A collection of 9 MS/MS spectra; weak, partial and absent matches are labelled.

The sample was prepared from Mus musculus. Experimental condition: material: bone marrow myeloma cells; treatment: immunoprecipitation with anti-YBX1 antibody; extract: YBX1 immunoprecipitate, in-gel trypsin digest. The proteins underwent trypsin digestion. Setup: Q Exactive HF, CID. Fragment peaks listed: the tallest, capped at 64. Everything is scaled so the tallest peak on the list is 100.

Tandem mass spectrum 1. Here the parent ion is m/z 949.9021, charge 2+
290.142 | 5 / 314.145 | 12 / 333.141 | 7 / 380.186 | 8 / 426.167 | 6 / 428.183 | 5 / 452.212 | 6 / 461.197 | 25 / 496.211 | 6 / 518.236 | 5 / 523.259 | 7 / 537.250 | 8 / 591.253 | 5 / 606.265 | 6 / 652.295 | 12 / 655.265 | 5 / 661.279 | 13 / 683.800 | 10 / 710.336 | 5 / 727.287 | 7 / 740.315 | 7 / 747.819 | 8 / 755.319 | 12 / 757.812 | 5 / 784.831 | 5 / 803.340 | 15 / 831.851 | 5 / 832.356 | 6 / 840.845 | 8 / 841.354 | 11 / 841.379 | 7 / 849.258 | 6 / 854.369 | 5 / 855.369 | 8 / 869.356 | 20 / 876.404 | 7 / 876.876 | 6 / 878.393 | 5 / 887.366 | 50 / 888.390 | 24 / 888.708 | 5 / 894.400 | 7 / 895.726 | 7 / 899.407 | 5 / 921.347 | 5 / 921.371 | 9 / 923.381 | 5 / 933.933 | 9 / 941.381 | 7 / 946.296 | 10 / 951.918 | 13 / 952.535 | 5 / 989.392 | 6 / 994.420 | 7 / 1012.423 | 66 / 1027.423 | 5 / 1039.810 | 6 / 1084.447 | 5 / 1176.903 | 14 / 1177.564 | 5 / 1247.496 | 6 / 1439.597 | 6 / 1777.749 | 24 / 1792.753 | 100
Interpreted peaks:
- internal QGGA, 314.145
- y4, 333.141
- b5, 452.212
- y5, 461.197
- b6, 523.259
- b7, 652.295
- y7, 661.279
- b9, 854.369
- y9-H2O, 869.356
- y9, 887.366
- b10-H2O, 923.381
- b10, 941.381
- b11-H2O, 994.420
- b11, 1012.423
- y11-H2O, 1027.423
- y13, 1247.496
Top candidate: AADPPAEN(+0.98)SSAPEAEQGGAE (confidence 0.85); anything else (confidence 0.15)
Elemental formula: C76H115N21O36
Precursor error: +4.4 ppm
Matched intensity: 35%
Backbone bonds with an ion: 9 of 19
Protein match: Y-box-binding protein 1 (Ybx1, P62960)

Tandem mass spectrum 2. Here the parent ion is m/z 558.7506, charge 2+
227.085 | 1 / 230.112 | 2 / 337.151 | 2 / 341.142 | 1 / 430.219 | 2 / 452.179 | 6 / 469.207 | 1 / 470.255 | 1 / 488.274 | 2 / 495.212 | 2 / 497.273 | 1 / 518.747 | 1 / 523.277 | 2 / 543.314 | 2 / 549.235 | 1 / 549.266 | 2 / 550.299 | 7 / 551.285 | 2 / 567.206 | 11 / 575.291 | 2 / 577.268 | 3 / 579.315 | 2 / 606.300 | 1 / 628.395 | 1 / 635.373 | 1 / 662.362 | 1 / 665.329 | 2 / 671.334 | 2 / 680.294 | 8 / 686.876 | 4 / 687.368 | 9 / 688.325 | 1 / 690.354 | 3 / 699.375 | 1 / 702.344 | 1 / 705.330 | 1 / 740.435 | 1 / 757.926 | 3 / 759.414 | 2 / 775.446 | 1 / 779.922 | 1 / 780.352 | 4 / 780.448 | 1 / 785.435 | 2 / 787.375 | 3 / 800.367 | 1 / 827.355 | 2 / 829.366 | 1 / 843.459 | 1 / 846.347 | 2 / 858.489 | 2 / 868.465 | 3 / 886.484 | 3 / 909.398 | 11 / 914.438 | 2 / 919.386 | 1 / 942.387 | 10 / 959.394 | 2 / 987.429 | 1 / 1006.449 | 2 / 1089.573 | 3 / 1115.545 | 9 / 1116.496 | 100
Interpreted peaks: none made
Top candidate: none found

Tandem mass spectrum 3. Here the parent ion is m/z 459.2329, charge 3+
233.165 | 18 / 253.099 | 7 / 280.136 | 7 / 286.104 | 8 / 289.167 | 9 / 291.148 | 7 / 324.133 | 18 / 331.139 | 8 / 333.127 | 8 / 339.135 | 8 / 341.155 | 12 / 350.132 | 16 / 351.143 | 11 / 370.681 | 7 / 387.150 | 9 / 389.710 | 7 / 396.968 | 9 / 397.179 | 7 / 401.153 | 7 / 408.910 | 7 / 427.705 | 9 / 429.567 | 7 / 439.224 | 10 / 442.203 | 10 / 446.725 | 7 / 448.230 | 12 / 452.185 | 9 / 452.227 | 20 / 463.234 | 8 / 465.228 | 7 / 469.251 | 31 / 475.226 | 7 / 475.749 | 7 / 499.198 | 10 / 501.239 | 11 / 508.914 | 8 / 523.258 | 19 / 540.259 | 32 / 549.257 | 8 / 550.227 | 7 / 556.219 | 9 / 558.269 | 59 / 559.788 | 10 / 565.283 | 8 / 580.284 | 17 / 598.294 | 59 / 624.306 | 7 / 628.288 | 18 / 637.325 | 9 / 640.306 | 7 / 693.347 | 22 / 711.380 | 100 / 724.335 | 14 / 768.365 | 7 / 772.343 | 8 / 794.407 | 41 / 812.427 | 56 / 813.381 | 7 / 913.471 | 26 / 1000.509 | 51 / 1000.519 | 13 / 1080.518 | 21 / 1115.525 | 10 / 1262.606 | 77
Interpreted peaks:
- a2, 233.165
- internal EH(+57.02), 324.133
- internal FDS, 350.132
- y7-H2O(2+), 448.230
- internal EH(+57.02)Q, 452.185
- y3-NH3, 452.227
- y3, 469.251
- y9-H2O(2+), 549.257
- y9(2+), 558.269
- y4-H2O, 580.284
- y4, 598.294
- y5, 711.380
- y6-H2O, 794.407
- y6, 812.427
- y7, 913.471
- y8, 1000.509
- y9, 1115.525
- y10, 1262.606
Top candidate: LFDSTTLEH(+57.02)QK (confidence 0.70); anything else (confidence 0.30)

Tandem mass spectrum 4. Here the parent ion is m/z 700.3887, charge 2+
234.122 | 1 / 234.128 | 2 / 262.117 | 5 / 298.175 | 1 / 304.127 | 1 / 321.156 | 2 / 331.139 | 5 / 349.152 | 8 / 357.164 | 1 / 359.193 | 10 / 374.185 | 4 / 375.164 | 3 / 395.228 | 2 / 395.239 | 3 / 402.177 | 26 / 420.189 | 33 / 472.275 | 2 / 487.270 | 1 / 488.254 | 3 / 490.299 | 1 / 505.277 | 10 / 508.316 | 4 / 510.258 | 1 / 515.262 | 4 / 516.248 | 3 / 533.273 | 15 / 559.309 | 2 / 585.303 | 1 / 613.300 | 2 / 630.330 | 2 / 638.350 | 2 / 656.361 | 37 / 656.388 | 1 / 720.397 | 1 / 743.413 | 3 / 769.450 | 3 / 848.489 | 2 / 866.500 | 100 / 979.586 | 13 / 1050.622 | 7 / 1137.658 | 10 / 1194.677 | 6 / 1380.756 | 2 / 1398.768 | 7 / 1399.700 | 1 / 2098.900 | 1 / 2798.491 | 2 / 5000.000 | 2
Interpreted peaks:
- b6-H2O, 638.350
- b6, 656.361
- b7, 743.413
- parent, 1398.768
Top candidate: TTRVPTSPSPLSR with an M+1 precursor (confidence 0.35); anything else (confidence 0.65)

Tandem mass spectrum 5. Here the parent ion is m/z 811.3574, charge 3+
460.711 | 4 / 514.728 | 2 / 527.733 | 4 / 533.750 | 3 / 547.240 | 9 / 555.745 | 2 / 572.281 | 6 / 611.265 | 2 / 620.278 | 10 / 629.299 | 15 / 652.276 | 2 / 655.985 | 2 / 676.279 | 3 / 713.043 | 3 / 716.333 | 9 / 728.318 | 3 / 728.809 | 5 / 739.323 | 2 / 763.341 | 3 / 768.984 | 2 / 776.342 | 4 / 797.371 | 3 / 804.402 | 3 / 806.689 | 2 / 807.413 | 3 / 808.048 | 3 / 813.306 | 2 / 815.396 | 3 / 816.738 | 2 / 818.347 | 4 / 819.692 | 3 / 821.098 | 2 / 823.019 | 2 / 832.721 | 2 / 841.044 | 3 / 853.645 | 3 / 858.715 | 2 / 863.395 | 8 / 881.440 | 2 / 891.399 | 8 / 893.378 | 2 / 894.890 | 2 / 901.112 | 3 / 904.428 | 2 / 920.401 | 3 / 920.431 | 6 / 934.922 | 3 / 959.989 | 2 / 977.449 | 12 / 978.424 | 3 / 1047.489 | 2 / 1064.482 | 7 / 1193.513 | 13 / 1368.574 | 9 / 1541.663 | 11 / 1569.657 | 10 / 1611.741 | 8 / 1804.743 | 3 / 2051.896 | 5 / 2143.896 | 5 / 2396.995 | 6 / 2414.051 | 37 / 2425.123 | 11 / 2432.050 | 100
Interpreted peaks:
- y5, 572.281
- y6, 629.299
- b6, 652.276
- y7, 716.333
- y8, 815.396
- b18-H2O(2+), 893.378
- y21, 2051.896
- b22, 2143.896
- parent, 2432.050
Top candidate: QDHPSSMGVYGQESGGVSGPGENR (confidence 0.40); anything else (confidence 0.60)

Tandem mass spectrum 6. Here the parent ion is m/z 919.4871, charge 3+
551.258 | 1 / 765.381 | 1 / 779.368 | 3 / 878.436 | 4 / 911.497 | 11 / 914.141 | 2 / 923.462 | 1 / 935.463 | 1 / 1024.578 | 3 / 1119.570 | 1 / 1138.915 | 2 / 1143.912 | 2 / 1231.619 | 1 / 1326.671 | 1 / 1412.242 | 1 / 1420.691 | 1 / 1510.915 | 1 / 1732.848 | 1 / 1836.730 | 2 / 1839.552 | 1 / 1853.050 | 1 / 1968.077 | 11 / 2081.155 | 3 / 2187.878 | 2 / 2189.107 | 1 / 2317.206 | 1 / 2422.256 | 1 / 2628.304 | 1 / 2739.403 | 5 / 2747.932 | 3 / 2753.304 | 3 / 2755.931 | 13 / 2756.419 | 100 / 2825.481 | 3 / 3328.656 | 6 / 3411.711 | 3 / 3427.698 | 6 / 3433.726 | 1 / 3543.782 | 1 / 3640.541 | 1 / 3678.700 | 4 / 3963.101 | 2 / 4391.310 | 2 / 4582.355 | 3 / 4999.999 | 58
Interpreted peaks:
- y8, 911.497
- b18(2+), 923.462
- y9, 1024.578
- b13, 1231.619
- b17, 1732.848
- y25, 2628.304
- parent, 2756.419
Top candidate: KDGSASGTTLLEALDC(+57.02)ILPPTRPTDK (confidence 0.60); anything else (confidence 0.40)

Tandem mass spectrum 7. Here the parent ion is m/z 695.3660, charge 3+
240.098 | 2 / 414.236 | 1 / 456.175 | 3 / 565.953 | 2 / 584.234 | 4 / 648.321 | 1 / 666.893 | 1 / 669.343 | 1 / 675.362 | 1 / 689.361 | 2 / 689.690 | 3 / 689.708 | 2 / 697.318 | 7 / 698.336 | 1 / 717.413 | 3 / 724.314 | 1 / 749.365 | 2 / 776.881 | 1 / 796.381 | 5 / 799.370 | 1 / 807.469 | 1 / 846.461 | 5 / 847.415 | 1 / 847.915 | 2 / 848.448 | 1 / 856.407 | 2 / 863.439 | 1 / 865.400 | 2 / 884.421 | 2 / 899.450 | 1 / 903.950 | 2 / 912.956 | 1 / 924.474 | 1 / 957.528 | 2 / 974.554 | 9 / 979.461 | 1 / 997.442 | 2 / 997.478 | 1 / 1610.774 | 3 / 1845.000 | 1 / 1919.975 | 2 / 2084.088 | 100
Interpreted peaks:
- b2, 240.098
- internal LVSN, 414.236
- b4, 456.175
- b5, 584.234
- parent-H2O(3+), 689.361
- parent-NH3(3+), 689.690
- b6, 697.318
- y6, 717.413
- b7, 796.381
- y7, 846.461
- b15-H2O(2+), 847.415
- b15-H2O(2+)+i, 847.915
- b15(2+), 856.407
- b8-H2O, 865.400
- b16-H2O(2+), 903.950
- b16(2+), 912.956
- y8-NH3, 957.528
- y8, 974.554
- b9-H2O, 979.461
- b9, 997.442
- b14, 1610.774
- y16, 1845.000
- b17-H2O, 1919.975
- parent, 2084.088
Top candidate: QE(-18.01)TDQLVSNLKEENTLLK (confidence 0.40); QET(-18.01)DQLVSNLKEENTLLK (confidence 0.20); QETDQLVS(-18.01)NLKEENTLLK (confidence 0.15); QETD(-18.01)QLVSNLKEENTLLK (confidence 0.15)
Protein match: Unconventional myosin-Va (Myo5a, Q99104)

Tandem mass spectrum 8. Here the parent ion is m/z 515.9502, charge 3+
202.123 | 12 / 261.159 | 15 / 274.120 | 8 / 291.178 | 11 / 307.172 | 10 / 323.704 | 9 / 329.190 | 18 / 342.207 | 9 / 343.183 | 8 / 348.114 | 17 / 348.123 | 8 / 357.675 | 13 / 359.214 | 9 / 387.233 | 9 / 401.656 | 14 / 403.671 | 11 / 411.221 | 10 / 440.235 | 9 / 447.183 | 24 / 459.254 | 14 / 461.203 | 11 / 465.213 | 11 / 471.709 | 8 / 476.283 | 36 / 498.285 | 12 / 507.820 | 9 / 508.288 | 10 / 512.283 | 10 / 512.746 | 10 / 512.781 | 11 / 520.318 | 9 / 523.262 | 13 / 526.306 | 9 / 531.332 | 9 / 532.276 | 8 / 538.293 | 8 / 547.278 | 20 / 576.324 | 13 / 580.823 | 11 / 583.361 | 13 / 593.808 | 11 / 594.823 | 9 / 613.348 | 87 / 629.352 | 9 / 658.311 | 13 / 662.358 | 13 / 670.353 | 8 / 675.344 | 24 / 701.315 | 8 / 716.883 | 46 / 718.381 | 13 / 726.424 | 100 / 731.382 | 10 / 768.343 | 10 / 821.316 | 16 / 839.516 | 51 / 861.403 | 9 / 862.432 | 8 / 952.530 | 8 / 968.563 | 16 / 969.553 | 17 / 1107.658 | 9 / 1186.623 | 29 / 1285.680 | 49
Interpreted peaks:
- b2, 261.159
- y5(2+), 307.172
- y4-NH3, 459.254
- internal W(+31.99)EI, 461.203
- internal FVW(+31.99), 465.213
- y4, 476.283
- y9(2+), 593.808
- y5, 613.348
- y11(2+), 716.883
- y6, 726.424
- y7, 839.516
- y8, 968.563
- y9, 1186.623
- y10, 1285.680
Top candidate: LFVW(+31.99)EILHSTIR (confidence 0.90)
Elemental formula: C73H112N18O19
Precursor error: -4.1 ppm
Matched intensity: 46%
Backbone bonds with an ion: 8 of 11
Protein match: Nuclear cap-binding protein subunit 1 (Ncbp1, Q3UYV9)

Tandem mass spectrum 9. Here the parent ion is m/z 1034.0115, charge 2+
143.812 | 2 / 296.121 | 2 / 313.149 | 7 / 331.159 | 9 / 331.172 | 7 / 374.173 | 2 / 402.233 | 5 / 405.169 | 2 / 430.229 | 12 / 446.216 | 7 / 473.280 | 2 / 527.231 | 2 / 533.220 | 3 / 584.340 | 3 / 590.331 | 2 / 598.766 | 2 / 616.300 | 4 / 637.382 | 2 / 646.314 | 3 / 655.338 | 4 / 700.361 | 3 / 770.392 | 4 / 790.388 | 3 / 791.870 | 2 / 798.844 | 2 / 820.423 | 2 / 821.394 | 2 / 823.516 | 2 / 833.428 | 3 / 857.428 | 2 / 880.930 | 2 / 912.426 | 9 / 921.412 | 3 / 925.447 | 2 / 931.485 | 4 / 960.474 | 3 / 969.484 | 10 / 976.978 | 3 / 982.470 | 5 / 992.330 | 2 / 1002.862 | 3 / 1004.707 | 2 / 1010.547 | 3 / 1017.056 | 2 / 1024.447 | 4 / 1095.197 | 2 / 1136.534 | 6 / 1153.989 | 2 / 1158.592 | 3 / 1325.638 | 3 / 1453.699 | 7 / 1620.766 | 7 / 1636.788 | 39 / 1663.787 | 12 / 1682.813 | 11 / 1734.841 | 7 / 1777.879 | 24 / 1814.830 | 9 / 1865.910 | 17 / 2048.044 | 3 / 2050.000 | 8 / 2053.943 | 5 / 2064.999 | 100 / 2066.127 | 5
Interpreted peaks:
- b3-H2O, 313.149
- b3, 331.159
- a4, 402.233
- y3, 405.169
- b4, 430.229
- y10-H2O(2+), 616.300
- y5, 646.314
- b6, 655.338
- b8, 931.485
- y13-NH3, 1620.766
Top candidate: TTQVPQYILDDFIQNDR(+0.98) (confidence 0.50); anything else (confidence 0.50)